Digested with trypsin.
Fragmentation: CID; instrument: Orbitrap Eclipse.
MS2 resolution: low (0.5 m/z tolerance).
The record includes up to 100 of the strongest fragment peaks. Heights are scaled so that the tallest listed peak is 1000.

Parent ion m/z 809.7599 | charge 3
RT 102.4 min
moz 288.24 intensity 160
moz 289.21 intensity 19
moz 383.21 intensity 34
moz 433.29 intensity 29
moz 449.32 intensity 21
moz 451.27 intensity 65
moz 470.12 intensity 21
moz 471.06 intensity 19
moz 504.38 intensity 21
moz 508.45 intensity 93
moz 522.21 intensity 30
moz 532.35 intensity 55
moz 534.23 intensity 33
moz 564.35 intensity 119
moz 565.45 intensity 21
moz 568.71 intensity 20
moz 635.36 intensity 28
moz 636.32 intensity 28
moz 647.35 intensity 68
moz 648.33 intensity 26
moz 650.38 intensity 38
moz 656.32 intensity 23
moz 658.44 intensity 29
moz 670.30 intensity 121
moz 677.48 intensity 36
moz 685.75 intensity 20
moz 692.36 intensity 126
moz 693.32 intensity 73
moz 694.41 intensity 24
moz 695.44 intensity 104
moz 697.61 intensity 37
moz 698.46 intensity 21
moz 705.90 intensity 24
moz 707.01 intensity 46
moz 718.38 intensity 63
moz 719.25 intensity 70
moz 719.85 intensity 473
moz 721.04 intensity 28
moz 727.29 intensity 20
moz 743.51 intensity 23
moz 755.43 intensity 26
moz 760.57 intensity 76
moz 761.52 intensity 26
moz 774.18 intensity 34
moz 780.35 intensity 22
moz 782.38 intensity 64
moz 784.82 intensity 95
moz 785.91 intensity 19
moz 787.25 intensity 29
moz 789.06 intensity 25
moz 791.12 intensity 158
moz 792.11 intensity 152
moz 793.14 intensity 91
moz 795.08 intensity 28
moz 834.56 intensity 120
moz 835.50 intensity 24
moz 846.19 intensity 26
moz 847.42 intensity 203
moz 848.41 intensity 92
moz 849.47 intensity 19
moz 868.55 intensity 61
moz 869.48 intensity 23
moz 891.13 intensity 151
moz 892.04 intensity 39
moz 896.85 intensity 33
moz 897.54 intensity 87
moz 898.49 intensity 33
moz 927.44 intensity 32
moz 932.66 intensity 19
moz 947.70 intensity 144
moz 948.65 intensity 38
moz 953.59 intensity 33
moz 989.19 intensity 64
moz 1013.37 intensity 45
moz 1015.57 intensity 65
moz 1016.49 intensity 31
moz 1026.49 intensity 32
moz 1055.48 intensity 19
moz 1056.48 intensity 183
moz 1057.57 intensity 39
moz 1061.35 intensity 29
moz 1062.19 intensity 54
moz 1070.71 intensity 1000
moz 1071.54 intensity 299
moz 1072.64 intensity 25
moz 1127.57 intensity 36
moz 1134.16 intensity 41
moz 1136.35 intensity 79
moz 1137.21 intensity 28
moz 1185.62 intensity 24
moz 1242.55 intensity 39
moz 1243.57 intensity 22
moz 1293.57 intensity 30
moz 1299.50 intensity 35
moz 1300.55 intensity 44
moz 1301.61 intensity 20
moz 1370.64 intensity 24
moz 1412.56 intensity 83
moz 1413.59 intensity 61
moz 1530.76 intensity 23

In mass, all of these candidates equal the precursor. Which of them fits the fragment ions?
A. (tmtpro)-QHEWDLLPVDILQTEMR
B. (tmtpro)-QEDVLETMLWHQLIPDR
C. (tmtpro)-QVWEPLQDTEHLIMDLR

The answer is (tmtpro)-QVWEPLQDTEHLIMDLR, option C.

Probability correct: 99%
Annotated peaks: y2 at 288.24, y4 at 534.23, y5 at 647.35, y6 at 760.57, y7 at 897.54, y8 at 1026.49, y9 at 1127.57, y9(2+) at 564.35, y10 at 1242.55, y11 at 1370.64, y13(2+) at 791.12, b1 at 433.29, b2 at 532.35, b3 at 718.38, b4 at 847.42, b7 at 1185.62, b10 at 1530.76, b11(2+) at 834.56, b12(2+) at 891.13, b13(2+) at 947.70, b15(2+) at 1070.71, b9-H2O(2+) at 692.36, a2 at 504.38, y5 iso1 at 648.33, y6 iso1 at 761.52, b4 iso1 at 848.41, y7 iso1 at 898.49, y10 iso1 at 1243.57